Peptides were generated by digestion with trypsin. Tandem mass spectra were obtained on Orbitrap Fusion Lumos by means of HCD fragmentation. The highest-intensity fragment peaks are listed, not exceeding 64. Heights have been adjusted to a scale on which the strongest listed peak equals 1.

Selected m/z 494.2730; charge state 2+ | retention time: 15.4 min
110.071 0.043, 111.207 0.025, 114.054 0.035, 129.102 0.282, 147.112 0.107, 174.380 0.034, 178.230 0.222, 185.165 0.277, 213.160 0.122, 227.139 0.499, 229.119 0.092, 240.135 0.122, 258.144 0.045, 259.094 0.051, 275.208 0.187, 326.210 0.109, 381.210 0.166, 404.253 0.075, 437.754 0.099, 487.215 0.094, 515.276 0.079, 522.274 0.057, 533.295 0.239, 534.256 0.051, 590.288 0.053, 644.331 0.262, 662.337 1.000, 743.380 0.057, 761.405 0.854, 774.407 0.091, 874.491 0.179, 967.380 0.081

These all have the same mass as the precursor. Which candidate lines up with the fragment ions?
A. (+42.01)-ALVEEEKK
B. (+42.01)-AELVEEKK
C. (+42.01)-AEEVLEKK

Select A ((+42.01)-ALVEEEKK). Compare the matched b and y ions: 12 for A, 7 for B and 6 for C.

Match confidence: very strong, 99%
Identified fragments: 147.112 y1 | 275.208 y2 | 404.253 y3 | 533.295 y4 | 662.337 y5 | 761.405 y6 | 381.210 y6^2 | 874.491 y7 | 437.754 y7^2 | 114.054 b1 | 227.139 b2 | 326.210 b3 | 129.102 y1-H2O | 515.276 y4-H2O | 258.144 y4-H2O^2 | 644.331 y5-H2O | 743.380 y6-H2O | 185.165 internal LV-CO | 213.160 internal LV | 229.119 internal VE | 259.094 internal EE